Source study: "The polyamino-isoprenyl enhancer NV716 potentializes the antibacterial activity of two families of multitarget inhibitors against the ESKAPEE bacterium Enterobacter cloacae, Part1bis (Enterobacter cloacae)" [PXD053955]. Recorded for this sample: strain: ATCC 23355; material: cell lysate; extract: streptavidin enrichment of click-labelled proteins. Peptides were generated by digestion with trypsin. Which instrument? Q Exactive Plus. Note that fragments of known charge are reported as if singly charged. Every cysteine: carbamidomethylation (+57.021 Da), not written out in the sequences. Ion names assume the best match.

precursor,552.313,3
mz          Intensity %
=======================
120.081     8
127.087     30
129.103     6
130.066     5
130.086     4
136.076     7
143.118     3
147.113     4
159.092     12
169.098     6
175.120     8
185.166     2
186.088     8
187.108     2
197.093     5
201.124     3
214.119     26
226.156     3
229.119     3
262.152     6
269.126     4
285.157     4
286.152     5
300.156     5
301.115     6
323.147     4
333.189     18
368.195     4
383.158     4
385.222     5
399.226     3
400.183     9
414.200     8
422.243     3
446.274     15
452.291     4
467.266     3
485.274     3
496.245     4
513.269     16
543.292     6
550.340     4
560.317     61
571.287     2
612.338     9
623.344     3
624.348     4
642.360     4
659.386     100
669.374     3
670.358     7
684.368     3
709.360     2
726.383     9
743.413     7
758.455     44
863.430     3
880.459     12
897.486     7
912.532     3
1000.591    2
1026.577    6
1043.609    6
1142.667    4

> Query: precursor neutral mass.
M = (m/z − 1.00728) × 3 = 1653.917 Da.

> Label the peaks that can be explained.
175.120  y1
262.152  y2
333.189  y3
446.274  y4
560.317  y5
659.386  y6
758.455  y7
1142.667  y10
214.119  b2
285.157  b3
400.183  b4
513.269  b5
612.338  b6
726.383  b7
897.486  b8
543.292  y5-NH3
642.360  y6-NH3
912.532  y8-NH3
1026.577  y9-NH3
197.093  b2-NH3
383.158  b4-NH3
496.245  b5-NH3
709.360  b7-NH3
880.459  b8-NH3
485.274  a5
186.088  internal NA
201.124  internal DI-CO
229.119  internal DI
286.152  internal NK[Carbamyl]
300.156  internal ADI
301.115  internal NAD
385.222  internal VNK[Carbamyl]
399.226  internal ADIV
414.200  internal NADI

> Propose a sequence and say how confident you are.
1. VNADIVNK[Carbamyl]VVNLASR	probable

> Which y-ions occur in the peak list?
y1, y2, y3, y4, y5, y6, y7 and y10.